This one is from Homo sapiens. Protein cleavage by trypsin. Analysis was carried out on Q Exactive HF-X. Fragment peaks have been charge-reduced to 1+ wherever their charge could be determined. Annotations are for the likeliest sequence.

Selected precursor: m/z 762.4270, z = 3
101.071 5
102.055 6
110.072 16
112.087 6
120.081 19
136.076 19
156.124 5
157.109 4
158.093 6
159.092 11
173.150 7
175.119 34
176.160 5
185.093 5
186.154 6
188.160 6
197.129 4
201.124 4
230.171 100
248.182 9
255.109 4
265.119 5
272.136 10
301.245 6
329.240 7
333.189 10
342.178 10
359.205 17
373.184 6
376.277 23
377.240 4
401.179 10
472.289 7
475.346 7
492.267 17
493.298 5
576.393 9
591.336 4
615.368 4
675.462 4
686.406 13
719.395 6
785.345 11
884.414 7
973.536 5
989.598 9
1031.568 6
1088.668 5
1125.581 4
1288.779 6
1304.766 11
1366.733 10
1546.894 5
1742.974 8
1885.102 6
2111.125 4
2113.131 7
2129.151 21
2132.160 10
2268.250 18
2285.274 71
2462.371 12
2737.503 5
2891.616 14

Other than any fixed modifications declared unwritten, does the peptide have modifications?
The answer is yes: a TMT 6/10/11-plex tag on K14.

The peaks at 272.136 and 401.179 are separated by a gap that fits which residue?
The difference is 129.043, which corresponds to glutamate (E), residue mass 129.043.

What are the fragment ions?
175.12 y1 +R, 333.19 y3 +GT, 989.60 y7, 1088.67 y8 +V, 1288.78 y10 +SL, 1885.10 y16, 272.14 b2 +RD, 401.18 b3 +E, 785.35 b7, 884.41 b8 +V, 157.11 y1-H2O, 158.09 y1-NH3, 255.11 b2-NH3, 373.18 a3, 2285.27 p, 102.06 E immonium, 112.09 R-NH3 immonium, 230.17 tag ion

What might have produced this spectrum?
RDEPTGEVLSLVGK[+229.1629]LEGTR
Confidence: 99%
Other candidates: n/a

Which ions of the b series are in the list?
b2, b3, b7 and b8.

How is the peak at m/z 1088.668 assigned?
m/z 1088.668 = y8; the last 8 residues (VGKLEGTR), charge 1+.